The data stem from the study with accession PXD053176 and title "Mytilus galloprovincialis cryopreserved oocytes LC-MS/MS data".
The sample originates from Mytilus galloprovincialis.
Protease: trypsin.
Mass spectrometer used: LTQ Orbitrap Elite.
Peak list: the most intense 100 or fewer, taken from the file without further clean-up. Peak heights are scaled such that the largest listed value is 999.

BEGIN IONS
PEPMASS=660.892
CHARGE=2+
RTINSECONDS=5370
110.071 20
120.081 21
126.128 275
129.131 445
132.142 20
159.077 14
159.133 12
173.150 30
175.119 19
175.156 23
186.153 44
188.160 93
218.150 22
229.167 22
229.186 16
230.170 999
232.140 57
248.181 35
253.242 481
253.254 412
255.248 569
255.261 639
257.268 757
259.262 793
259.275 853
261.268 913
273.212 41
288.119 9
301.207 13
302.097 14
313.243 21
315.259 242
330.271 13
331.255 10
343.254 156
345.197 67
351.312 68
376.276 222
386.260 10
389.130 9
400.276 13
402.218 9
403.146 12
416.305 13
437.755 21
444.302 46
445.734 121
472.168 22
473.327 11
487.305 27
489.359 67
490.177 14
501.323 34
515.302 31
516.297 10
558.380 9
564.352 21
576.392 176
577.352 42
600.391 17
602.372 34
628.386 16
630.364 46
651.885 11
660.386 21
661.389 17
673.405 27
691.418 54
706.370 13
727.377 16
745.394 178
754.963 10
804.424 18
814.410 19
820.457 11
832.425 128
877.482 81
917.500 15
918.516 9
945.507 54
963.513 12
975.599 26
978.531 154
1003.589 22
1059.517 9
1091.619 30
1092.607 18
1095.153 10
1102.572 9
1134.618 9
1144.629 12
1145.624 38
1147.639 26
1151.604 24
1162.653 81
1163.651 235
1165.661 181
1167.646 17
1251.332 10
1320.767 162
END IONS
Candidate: (tmt)-ITGEDSIK(tmt) [0.99]
Mods: a TMT 6/10/11-plex tag on the N-terminus and a TMT 6/10/11-plex tag on K8 | Chemical formula: C52[13C]8H103N11[15N]2O19 | Monoisotopic mass: 1319.7702 Da | Species: Mytilus galloprovincialis | Neutral mass: 1319.769 Da | Stretches of unproven order: none
Peaks accounted for:
  376.276 y1 +K(tmt)
  489.359 y2 +I
  576.392 y3 +S
  691.418 y4 +D
  820.457 y5 +E
  877.482 y6 +G
  978.531 y7 +T
  343.254 b1 +(tmt)-I
  444.302 b2 +T
  501.323 b3 +G
  630.364 b4 +E
  745.394 b5 +D
  832.425 b6 +S
  945.507 b7 +I
  558.380 y3-H2O
  673.405 y4-H2O
  402.218 y5-NH3²⁺
  727.377 b5-H2O
  814.410 b6-H2O
  315.259 a1
  416.305 a2
  473.327 a3
  602.372 a4
  804.424 a6
  651.885 parent-H2O²⁺
  230.170 cleaved tag
  126.128 reporter ion
  129.131 reporter ion
Likely interfering peptide: (tmt)-DGLIQSTK(tmt), charge 2, m/z 660.40; its peaks: b3 515.302, y3 564.352, b4 628.386, y7 975.599